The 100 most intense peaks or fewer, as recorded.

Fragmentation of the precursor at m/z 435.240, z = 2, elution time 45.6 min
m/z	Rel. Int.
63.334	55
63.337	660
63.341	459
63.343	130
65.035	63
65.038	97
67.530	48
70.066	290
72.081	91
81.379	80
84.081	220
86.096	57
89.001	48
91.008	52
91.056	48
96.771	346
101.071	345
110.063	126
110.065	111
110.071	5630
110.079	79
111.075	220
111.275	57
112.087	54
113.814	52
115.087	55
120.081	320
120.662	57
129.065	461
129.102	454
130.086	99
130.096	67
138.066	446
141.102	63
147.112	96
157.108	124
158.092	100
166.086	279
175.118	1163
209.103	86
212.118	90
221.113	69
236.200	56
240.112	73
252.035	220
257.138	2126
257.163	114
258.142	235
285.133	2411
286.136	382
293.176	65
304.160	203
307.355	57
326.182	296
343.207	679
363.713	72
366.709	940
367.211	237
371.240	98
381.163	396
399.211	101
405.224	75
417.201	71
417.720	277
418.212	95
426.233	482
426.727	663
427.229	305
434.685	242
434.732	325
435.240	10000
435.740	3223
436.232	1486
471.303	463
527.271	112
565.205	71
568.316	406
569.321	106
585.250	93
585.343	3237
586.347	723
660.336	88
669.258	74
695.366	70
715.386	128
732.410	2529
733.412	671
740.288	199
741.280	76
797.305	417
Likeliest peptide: HFNKPAR [98%]
Molecular formula: C39H60N14O9
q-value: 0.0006
Residues the ladder does not order: P5-A6
Marked peaks: imm(P) at 70.066; imm(K-NH3) at 84.081; imm(H) at 110.071; imm(H) isotope at 111.075; imm(R-NH3) at 112.087; imm(F) at 120.081; y1-H2O at 157.108; y1-NH3 at 158.092; y1 at 175.118; a2 at 257.138; a2 isotope at 258.142; b2 at 285.133; b2 isotope at 286.136; y5^2 at 293.176; y3-NH3 at 326.182; y3 at 343.207; y6^2 at 366.709; y6^2 isotope at 367.211; b3-H2O at 381.163; precursor-H2O^2 at 426.233; precursor-NH3^2 at 426.727; precursor-NH3^2 isotope at 427.229; precursor^2 at 435.240; precursor^2 isotope at 435.740; y4 at 471.303; b4 at 527.271; y5-NH3 at 568.316; y5-NH3 isotope at 569.321; y5 at 585.343; y5 isotope at 586.347; b6 at 695.366; y6-NH3 at 715.386; y6 at 732.410; y6 isotope at 733.412

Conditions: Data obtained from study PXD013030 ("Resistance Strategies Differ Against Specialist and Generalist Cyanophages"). Sample conditions: organism: Synechococcus; treatment: cyanophage infection. Digestion was done with trypsin. Fragmentation by HCD; spectra measured on Q Exactive.